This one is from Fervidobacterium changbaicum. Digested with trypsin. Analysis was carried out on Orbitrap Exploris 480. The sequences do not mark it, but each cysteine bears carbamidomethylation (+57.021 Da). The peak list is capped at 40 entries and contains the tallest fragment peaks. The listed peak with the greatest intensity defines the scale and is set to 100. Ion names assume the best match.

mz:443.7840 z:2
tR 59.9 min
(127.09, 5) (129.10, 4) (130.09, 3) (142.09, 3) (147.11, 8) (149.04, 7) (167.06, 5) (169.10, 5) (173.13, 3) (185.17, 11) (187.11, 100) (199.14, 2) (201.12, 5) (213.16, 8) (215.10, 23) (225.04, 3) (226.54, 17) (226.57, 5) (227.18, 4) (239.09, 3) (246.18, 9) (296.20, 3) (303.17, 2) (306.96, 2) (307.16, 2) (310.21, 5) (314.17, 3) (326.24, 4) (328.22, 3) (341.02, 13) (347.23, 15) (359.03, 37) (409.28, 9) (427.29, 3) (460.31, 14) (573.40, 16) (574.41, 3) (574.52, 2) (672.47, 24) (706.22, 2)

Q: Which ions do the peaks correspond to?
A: 147.11 -> y1, 246.18 -> y2, 347.23 -> y3, 460.31 -> y4, 573.40 -> y5, 672.47 -> y6, 215.10 -> b2, 314.17 -> b3, 129.10 -> y1-18, 130.09 -> y1-17, 328.22 -> y6-17^2, 187.11 -> a2, 173.13 -> internal TV-28, 185.17 -> internal VI-28, 199.14 -> internal VV, 201.12 -> internal TV, 213.16 -> internal VI, 227.18 -> internal IL, 326.24 -> internal VIL, 427.29 -> internal VILT

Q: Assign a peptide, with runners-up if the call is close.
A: DVVILTVK
Chance of being right: 99%

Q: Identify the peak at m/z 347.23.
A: The ion at m/z 347.23 is y3, corresponding to the last 3 residues (TVK), charge 1+.